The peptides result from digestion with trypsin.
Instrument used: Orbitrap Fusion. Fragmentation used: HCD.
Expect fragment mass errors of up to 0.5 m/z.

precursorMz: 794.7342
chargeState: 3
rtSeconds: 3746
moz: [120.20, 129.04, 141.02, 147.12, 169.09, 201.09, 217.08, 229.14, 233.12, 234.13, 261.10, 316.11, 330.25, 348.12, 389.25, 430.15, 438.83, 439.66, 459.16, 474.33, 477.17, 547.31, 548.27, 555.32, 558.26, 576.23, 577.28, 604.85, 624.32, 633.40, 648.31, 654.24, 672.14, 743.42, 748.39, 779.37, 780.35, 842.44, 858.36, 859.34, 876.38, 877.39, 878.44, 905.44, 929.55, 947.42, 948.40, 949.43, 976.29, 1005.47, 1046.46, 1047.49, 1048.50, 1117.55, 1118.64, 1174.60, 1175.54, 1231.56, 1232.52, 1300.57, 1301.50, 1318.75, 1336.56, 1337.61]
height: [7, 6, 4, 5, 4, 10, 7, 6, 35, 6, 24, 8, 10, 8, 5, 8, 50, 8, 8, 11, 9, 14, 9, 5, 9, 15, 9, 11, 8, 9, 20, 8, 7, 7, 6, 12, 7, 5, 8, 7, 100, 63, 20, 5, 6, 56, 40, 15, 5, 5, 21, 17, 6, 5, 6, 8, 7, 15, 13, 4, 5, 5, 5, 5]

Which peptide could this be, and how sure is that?
- FLSEVSTTGTQGGAVAPMTGTIEK | secure, 99%

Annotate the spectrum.
y1-H2O+ (129.04), y1+ (147.12), a2+ (233.12), b2+ (261.10), b3+ (348.12), y3+ (389.25), y8++ (438.83), b4-H2O+ (459.16), y9++ (474.33), b4+ (477.17), y5+ (547.31), b5-H2O+ (558.26), b5+ (576.23), b12++ (604.85), b13-H2O++ (624.32), b13++ (633.40), y6+ (648.31), y7+ (779.37), y7+ isotope (780.35), y8-H2O+ (858.36), y8+ (876.38), y8+ isotope (877.39), y9+ (947.42), y9+ isotope (948.40), b10-H2O+ (1005.47), y10+ (1046.46), y10+ isotope (1047.49), y11+ (1117.55), y12+ (1174.60), y12+ isotope (1175.54), y13+ (1231.56), y13+ isotope (1232.52), b14+ (1336.56), b14+ isotope (1337.61)

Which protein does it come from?
Methylcrotonoyl-CoA carboxylase subunit alpha, mitochondrial (mccc1.S, Q6GMB7), residues 630 to 653 (shared; other genes: 1).

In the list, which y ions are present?
y1, y3, y5, y6, y7, y8, y9, y10, y11, y12 and y13.

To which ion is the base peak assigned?
What appears at m/z 876.38 is y8+, namely the last 8 residues (PMTGTIEK), charge 1+.

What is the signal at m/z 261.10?
At m/z 261.10: b2+, corresponding to the first 2 residues (FL), charge 1+.